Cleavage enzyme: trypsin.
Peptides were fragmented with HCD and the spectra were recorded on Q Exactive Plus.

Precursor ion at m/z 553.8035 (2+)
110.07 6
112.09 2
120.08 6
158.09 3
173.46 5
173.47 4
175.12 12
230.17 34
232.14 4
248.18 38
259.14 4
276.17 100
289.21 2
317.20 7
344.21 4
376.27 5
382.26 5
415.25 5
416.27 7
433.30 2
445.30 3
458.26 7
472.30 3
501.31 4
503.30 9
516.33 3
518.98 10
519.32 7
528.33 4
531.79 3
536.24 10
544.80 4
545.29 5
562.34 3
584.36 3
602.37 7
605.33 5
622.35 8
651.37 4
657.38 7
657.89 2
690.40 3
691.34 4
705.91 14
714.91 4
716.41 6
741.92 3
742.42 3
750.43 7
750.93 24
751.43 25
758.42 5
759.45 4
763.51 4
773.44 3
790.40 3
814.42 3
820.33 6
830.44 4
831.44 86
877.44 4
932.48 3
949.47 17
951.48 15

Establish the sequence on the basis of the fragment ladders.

The precursor appears at m/z 553.8035 with charge 2+; its neutral mass is 1105.592 Da.

y ladder from the C-terminus, baseline water + proton = 19.018:
y1 175.12: +156.10 = R
y2 276.17: +101.05 = T
y(n) 691.34: +415.17 = a stretch that the mass alone does not identify
y(n) 790.40: +99.06 = V
Gap from the last y ion to MH+: 316.20 = S with the terminal +229.16

Series: b; read from: N-terminus; start: a proton (1.007):
b1 317.20: +316.19 = S with the terminal +229.16
b2 416.27: +99.07 = V
b3 503.30: +87.03 = S
b4 602.37: +99.07 = V
b5 716.41: +114.04 = N
b6 831.44: +115.03 = D
b7 932.48: +101.04 = T
What is left from the last b ion to MH+ less water: 156.11 = R

Spectrum assigned to [TMT6plex]-SVSVNDTR (calc. 1105.593 Da).

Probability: 99%
Peak assignments:
276.17	y(2)
831.44	b(6)
230.17	tag ion
175.12	y(1)
503.30	b(3)
317.20	b(1)
416.27	b(2)
602.37	b(4)
716.41	b(5)
545.29	prec-NH3++
691.34	y(6)
259.14	y(2)-NH3
544.80	prec-H2O++
790.40	y(7)
932.48	b(7)
584.36	b(4)-H2O
814.42	b(6)-NH3
158.09	y(1)-NH3
289.21	a(1)
112.09	Imm-R-NH3